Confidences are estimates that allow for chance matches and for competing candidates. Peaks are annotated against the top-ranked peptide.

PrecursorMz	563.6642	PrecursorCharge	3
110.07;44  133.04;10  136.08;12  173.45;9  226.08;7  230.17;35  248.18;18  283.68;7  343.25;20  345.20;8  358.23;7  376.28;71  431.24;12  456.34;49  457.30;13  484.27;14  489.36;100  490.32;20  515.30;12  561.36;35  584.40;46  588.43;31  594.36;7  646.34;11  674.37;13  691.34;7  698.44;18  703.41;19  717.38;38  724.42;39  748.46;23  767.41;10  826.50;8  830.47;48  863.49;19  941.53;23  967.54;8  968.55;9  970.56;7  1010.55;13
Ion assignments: 376.28 is y1, 489.36 is y2, 588.43 is y3, 748.46 is y4, 863.49 is y5, 343.25 is b1, 456.34 is b2, 584.40 is b3, 698.44 is b4, 826.50 is b5, 941.53 is b6, 133.04 is C(cam) immonium, 230.17 is tag ion
Call: (tmt)-LIQNQDC(cam)VLK(tmt)
Confidence: 99%
Calculated monoisotopic mass: 1687.9697 Da; Mass error: +0.6 ppm; Share of listed intensity explained: 50%; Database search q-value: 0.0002; Organism: Homo sapiens; Measured neutral mass: 1687.971 Da; Order not shown by the fragments: none

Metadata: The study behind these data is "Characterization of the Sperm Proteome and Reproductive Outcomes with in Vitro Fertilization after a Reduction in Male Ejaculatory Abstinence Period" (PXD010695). Material from Homo sapiens was analysed. Sample details: material: sperm from semen; clinical group: normal. The proteins were cleaved with trypsin. Precursors were fragmented using HCD; instrument: Orbitrap Fusion.